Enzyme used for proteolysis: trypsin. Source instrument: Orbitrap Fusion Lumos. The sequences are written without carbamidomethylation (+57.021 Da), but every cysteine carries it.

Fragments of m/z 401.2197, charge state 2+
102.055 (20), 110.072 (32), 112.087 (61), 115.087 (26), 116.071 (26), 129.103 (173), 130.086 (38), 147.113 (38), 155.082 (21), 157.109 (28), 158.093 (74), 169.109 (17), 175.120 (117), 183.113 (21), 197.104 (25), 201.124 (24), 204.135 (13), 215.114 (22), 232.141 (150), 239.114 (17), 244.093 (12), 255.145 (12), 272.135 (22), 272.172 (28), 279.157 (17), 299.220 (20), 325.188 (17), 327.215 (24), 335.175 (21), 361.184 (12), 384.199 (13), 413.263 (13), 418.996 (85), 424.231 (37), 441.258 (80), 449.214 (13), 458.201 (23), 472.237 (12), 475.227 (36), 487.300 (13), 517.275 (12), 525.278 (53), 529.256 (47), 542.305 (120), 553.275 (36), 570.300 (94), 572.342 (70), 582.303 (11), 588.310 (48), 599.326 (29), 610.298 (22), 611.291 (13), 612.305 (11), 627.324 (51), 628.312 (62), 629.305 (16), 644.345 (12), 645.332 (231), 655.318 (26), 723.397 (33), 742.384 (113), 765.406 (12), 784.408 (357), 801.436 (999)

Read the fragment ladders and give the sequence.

The precursor at m/z 401.2197, charge 2+, has a neutral mass of 800.425 Da.

y ladder, starting at 19.018 for water plus a proton, read from the C-terminus:
y1 175.120: +156.102 = R
y2 232.141: +57.021 = G
y3 361.184: +129.043 = E
y4 475.227: +114.043 = N
y5 588.310: +113.083 = L/I
y6 645.332: +57.022 = G
The gap from the last y ion to the whole peptide (MH+) is 156.10, which corresponds to R

b-ion series, N-terminus onward, starting at 1.007 (a proton):
b? 327.215: +326.208 = an unresolved gap
b? 441.258: +114.043 = N
b? 570.300: +129.042 = E
b? 627.324: +57.024 = G
Delta mass, final b ion to full peptide (MH+ minus water): 156.10 = R

The peptide in the match is RGINEGR, at 800.425 Da by calculation. The masses do not tell L from I, so that choice is not read from the ladders.

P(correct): 99%
Ion assignments: 175.12 [y1], 232.14 [y2], 361.18 [y3], 475.23 [y4], 588.31 [y5], 645.33 [y6], 327.22 [b3], 441.26 [b4], 570.30 [b5], 627.32 [b6], 157.11 [y1-H2O], 158.09 [y1-NH3], 215.11 [y2-NH3], 458.20 [y4-NH3], 628.31 [y6-NH3], 197.10 [b2-NH3], 424.23 [b4-NH3], 553.28 [b5-NH3], 610.30 [b6-NH3], 299.22 [a3], 413.26 [a4], 542.31 [a5], 599.33 [a6], 801.44 [precursor], 102.06 [immonium E], 112.09 [immonium R-NH3]